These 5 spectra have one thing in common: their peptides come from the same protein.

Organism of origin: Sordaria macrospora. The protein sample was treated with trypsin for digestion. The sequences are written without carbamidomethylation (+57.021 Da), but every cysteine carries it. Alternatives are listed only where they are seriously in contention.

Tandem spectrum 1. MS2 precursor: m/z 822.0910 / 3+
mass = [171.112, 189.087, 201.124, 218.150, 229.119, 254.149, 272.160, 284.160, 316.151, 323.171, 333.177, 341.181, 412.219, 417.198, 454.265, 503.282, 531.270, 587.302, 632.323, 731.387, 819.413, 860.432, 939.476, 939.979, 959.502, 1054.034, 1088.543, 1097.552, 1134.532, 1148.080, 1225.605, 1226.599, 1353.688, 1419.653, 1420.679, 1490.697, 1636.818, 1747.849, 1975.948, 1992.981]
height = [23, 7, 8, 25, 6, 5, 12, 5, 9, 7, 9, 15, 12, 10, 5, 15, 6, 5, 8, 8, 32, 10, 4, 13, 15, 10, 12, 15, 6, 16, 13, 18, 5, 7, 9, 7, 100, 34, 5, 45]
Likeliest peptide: GITSLDLQPGEKHEVEVEGLDAK (prob. 0.99)
What each peak is: b2 (171.112), int(TS) (189.087), y2-NH3 (201.124), y2 (218.150), int(LD) (229.119), b3-H2O (254.149), b3 (272.160), y3-NH3 (316.151), y3 (333.177), b4-H2O (341.181), int(PGEK) (412.219), int(TSLD) (417.198), b5-H2O (454.265), y5 (503.282), b6 (587.302), y6 (632.323), y7 (731.387), y8 (860.432), y17^2 (939.476), y9 (959.502), y10 (1088.543), y11 (1225.605), y11 isotope (1226.599), y12 (1353.688), y15 (1636.818), y16-NH3 (1747.849), y18-NH3 (1975.948), y18 (1992.981)

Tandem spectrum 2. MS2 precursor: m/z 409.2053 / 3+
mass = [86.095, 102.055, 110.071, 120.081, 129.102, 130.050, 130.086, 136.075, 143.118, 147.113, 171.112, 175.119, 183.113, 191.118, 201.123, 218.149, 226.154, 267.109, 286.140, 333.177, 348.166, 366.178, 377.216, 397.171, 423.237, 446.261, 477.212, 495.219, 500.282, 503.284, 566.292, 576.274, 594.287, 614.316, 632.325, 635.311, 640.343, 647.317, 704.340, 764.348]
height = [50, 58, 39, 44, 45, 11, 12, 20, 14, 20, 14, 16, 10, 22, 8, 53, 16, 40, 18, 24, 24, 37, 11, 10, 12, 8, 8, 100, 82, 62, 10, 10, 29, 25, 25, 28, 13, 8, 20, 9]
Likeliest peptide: HEVEVEGLDAK (prob. 0.99)
What each peak is: imm(L/I) (86.095), imm(E) (102.055), imm(H) (110.071), y1-H2O (129.102), y1-NH3 (130.086), int(GL-CO) (143.118), y1 (147.113), int(GL) (171.112), y2-NH3 (201.123), y2 (218.149), b2 (267.109), int(VEG) (286.140), y3 (333.177), b3-H2O (348.166), b3 (366.178), y4 (446.261), b4-H2O (477.212), b4 (495.219), y5 (503.284), a5 (566.292), b5-H2O (576.274), b5 (594.287), y6-H2O (614.316), y6 (632.325)

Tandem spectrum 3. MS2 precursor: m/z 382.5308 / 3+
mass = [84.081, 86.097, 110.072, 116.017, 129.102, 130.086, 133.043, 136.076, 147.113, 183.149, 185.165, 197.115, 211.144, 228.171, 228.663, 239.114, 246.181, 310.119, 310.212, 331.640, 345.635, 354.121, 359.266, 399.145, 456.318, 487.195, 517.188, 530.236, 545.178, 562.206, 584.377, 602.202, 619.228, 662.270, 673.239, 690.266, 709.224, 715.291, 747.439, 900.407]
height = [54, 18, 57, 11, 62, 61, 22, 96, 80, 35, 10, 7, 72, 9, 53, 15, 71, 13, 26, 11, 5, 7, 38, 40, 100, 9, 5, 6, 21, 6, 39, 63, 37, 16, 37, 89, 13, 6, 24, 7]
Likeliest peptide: CTHYGAPLVK (prob. 0.99)
What each peak is: imm(K-NH3) (84.081), imm(L/I) (86.097), imm(H) (110.072), y1-H2O (129.102), y1-NH3 (130.086), a1 (133.043), imm(Y) (136.076), y1 (147.113), int(PL-CO) (183.149), int(PL) (211.144), y2-H2O (228.171), y4^2 (228.663), int(TH) (239.114), y2 (246.181), b5^2 (310.119), int(PLV) (310.212), b6^2 (345.635), y3 (359.266), b3 (399.145), y4 (456.318), b4 (562.206), y6 (584.377), b5 (619.228), a6 (662.270), b6 (690.266), y7 (747.439), b8 (900.407)

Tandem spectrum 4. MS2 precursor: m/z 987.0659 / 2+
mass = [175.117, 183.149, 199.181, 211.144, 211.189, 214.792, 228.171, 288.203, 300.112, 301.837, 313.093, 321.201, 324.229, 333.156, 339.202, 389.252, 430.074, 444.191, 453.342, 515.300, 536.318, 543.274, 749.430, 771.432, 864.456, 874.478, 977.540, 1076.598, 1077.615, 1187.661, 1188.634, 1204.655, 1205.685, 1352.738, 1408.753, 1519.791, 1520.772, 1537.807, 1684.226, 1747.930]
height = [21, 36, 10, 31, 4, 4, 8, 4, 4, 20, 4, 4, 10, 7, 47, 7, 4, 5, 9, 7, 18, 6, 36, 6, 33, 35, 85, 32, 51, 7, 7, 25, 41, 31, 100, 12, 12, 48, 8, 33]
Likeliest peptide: LLPLQGFQVLDNVFTLR (prob. 0.99)
What each peak is: y1 (175.117), int(LP-CO) (183.149), a2 (199.181), int(LP) (211.144), y2 (288.203), b3 (324.229), int(QGF) (333.156), int(PLQ) (339.202), y3 (389.252), y4 (536.318), y6 (749.430), y7 (864.456), y8 (977.540), y9 (1076.598), y10 (1204.655), y12 (1408.753), y13-NH3 (1519.791)

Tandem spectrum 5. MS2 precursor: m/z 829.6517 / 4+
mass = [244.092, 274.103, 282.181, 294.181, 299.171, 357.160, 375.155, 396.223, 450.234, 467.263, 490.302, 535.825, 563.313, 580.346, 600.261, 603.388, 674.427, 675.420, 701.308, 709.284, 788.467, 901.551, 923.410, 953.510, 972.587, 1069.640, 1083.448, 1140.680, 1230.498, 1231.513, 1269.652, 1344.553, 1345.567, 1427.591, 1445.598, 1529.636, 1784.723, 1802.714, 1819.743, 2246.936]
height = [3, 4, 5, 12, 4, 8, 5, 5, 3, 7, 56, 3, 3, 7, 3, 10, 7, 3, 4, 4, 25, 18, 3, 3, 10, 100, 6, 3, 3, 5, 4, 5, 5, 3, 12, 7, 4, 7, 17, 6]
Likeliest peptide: LTCPWHGACFNTTTGDIENAPALNALPVFK (prob. 0.99)
What each peak is: int(EN) (244.092), int(TGD) (274.103), int(PAL) (282.181), y2 (294.181), int(ALN) (299.171), b3-H2O (357.160), int(PALN) (396.223), int(PALNA) (467.263), y4 (490.302), int(PALNAL) (580.346), y5 (603.388), y6 (674.427), int(PWHGAC) (709.284), y7 (788.467), y8 (901.551), b8 (923.410), y9 (972.587), y10 (1069.640), b9 (1083.448), y11 (1140.680), b10 (1230.498), b11 (1344.553), b11 isotope (1345.567), b12-H2O (1427.591), b12 (1445.598), b13-NH3 (1529.636), b16-NH3 (1802.714), b16 (1819.743), b20 (2246.936)

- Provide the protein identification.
  Rieske domain-containing protein (SMACR_09295, A0A8S9A1D5).

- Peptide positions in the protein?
  GITSLDLQPGEKHEVEVEGLDAK (63-85), HEVEVEGLDAK (75-85), CTHYGAPLVK (102-111), LTCPWHGACFNTTTGDIENAPALNALPVFK (120-149), LLPLQGFQVLDNVFTLR (293-309).

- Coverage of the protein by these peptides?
  80/598 residues (13%).